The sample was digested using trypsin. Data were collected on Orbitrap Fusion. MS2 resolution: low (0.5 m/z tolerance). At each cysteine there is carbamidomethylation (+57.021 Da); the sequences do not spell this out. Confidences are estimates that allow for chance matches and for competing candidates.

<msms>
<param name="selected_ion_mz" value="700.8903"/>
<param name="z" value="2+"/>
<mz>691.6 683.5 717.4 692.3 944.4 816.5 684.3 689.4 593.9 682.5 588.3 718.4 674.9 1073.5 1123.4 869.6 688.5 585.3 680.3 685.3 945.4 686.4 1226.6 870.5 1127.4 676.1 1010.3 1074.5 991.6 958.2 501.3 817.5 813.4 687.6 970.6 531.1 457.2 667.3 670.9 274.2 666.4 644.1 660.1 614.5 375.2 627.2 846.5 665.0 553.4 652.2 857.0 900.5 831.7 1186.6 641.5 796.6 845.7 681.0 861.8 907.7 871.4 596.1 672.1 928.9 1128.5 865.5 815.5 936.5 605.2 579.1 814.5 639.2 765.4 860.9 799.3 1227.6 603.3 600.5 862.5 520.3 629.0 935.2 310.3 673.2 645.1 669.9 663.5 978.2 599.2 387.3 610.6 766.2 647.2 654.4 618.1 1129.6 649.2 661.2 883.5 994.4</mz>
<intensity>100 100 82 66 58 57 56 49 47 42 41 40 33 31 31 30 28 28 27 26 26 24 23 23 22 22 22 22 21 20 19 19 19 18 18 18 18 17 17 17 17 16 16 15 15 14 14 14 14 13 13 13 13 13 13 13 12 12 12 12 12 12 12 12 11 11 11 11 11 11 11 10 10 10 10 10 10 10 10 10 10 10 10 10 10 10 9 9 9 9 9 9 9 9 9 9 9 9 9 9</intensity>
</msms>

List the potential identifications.
1. LTLEQVESNIVR	99%

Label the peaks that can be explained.
274.2 [y2+] | 310.3 [b3-H2O+] | 387.3 [y3+] | 457.2 [b4+] | 501.3 [y4+] | 585.3 [b5+] | 588.3 [y5+] | 593.9 [y10++] | 667.3 [b6-NH3+] | 691.6 [prec-H2O++] | 717.4 [y6+] | 718.4 [y6+ 13C] | 813.4 [b7+] | 814.5 [b7+ 13C] | 816.5 [y7+] | 817.5 [y7+ 13C] | 900.5 [b8+] | 944.4 [y8+] | 945.4 [y8+ 13C] | 1073.5 [y9+] | 1074.5 [y9+ 13C] | 1186.6 [y10+] | 1226.6 [b11+] | 1227.6 [b11+ 13C]